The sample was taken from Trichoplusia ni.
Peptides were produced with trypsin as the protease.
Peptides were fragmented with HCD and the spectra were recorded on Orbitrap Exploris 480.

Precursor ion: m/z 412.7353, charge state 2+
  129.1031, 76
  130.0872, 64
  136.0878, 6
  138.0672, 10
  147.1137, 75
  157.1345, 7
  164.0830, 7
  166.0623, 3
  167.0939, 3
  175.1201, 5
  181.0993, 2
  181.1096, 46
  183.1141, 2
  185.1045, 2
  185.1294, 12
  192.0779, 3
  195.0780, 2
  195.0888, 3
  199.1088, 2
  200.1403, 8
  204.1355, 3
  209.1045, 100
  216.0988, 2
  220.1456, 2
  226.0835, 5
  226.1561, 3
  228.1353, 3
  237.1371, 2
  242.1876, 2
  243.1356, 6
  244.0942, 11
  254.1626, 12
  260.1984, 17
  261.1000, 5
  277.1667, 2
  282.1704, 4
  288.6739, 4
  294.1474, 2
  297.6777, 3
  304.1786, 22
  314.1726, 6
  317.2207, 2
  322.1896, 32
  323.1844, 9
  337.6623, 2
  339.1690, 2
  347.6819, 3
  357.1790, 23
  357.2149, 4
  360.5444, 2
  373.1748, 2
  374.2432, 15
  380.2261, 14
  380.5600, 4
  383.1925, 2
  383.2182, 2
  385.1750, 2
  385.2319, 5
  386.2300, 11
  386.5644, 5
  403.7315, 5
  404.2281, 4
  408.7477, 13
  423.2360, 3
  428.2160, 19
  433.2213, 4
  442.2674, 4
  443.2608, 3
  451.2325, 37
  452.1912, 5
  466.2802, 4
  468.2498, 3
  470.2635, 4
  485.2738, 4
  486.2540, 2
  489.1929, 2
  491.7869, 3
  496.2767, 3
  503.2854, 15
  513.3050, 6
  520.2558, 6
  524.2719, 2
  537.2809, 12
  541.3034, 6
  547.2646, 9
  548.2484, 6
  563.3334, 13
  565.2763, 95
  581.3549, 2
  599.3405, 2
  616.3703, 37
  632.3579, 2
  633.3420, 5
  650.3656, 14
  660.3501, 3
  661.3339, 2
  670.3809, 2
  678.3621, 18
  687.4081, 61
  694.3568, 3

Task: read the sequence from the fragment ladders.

The precursor at m/z 412.7353, charge 2+, has a neutral mass of 823.456 Da.

In the y series, reading runs from the C-terminus and begins at water plus a proton (19.018):
y1 147.1137: +128.0959 = K
y2 260.1984: +113.0847 = L/I
y3 374.2432: +114.0448 = N
y4 503.2854: +129.0422 = E
y5 616.3703: +113.0849 = L/I
y6 687.4081: +71.0378 = A
Last y ion to whole peptide (MH+): 137.06 = H

b series, read from the N-terminus, beginning at a proton (1.007):
b2 209.1045: +208.0972 = a gap consistent with A + H
b3 322.1896: +113.0851 = L/I
b4 451.2325: +129.0429 = E
b5 565.2763: +114.0438 = N
b6 678.3621: +113.0858 = L/I
Subtract the last b ion from the whole peptide (MH+, less water): 128.09 = K

HAIENIK is the matched peptide, and its calculated mass is 823.455 Da. The mass differences alone cannot distinguish L from I.

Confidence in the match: very high, 99%
Matched peaks: 147.1137 -> y1, 260.1984 -> y2, 374.2432 -> y3, 503.2854 -> y4, 616.3703 -> y5, 687.4081 -> y6, 209.1045 -> b2, 322.1896 -> b3, 451.2325 -> b4, 565.2763 -> b5, 678.3621 -> b6, 129.1031 -> y1-H2O, 130.0872 -> y1-NH3, 242.1876 -> y2-H2O, 357.2149 -> y3-NH3, 485.2738 -> y4-H2O, 486.2540 -> y4-NH3, 599.3405 -> y5-NH3, 670.3809 -> y6-NH3, 304.1786 -> b3-H2O, 433.2213 -> b4-H2O, 547.2646 -> b5-H2O, 548.2484 -> b5-NH3, 660.3501 -> b6-H2O, 661.3339 -> b6-NH3, 181.1096 -> a2, 423.2360 -> a4, 537.2809 -> a5, 650.3656 -> a6, 403.7315 -> p-H2O++, 404.2281 -> p-NH3++, 157.1345 -> int AI-CO, 185.1294 -> int AI, 200.1403 -> int NI-CO, 216.0988 -> int EN-CO, 226.0835 -> int EN-H2O, 228.1353 -> int NI, 243.1356 -> int IE, 244.0942 -> int EN, 314.1726 -> int AIE, 339.1690 -> int IEN-H2O, 357.1790 -> int IEN, 428.2160 -> int AIEN, 470.2635 -> int IENI